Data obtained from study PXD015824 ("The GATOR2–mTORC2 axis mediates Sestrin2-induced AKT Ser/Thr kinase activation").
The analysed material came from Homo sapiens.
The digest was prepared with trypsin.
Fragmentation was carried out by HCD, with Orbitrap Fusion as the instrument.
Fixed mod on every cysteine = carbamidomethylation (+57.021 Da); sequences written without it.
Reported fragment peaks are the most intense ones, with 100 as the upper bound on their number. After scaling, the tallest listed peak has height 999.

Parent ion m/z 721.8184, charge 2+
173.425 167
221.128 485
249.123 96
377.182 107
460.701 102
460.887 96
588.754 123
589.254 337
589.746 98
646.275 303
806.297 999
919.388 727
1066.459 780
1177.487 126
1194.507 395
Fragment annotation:
| m/z | ion |
|---|---|
| 646.275 | y5 |
| 806.297 | y6 |
| 919.388 | y7 |
| 1066.459 | y8 |
| 1194.507 | y9 |
| 249.123 | b2 |
| 377.182 | b3 |
| 1177.487 | y9-NH3 |
| 588.754 | y9-H2O^2+ |
| 589.254 | y9-NH3^2+ |
| 221.128 | a2 |
Peptide call: TFQFLCSHSCR - 99%
Mods: only the fixed ones | Theoretical neutral mass: 1441.6231 Da | Explained intensity: 91% | Bond coverage: 5 of 10 | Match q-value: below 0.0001 | Protein match: Gem-associated protein 4 (GEMIN4, P57678) | Location: 918-928 | Order taken from the database: T1-F2, S7-R11